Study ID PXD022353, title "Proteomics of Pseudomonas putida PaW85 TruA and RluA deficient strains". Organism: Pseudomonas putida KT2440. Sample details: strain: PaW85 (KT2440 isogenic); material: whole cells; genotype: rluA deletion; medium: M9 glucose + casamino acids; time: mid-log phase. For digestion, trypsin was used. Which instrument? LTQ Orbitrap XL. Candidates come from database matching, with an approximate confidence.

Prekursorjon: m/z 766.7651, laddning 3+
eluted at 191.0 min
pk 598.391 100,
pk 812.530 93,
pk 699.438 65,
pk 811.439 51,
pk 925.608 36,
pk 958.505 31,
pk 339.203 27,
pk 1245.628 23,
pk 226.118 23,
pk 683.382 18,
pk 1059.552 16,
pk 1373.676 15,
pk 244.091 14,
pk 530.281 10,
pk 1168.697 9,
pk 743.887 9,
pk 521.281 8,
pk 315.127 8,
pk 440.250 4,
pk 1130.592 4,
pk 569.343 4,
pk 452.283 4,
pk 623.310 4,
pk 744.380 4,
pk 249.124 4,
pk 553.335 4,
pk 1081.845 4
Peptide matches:
* ALRDINQFTADQLLTPQIIK [99%]
Molecular formula: C103H172N28O31
Monoisotopic mass: 2297.2743 Da
Explained intensity: 98%
Protein's organism: Pseudomonas putida
Neutral mass: 2297.273 Da
Marked peaks: y5 at 598.391; y7 at 812.530; y6 at 699.438; b7 at 811.439; y8 at 925.608; b8 at 958.505; internal-PQI at 339.203; b11 at 1245.628; internal-PQ at 226.118; b6 at 683.382; b9 at 1059.552; b12 at 1373.676; internal-DQ at 244.091; b9^2 at 530.281; y10 at 1168.697; b13^2 at 743.887; b9-18^2 at 521.281; internal-ADQ at 315.127; internal-LTPQ at 440.250; b10 at 1130.592; b5 at 569.343; internal-PQII at 452.283; b11^2 at 623.310; internal-FT at 249.124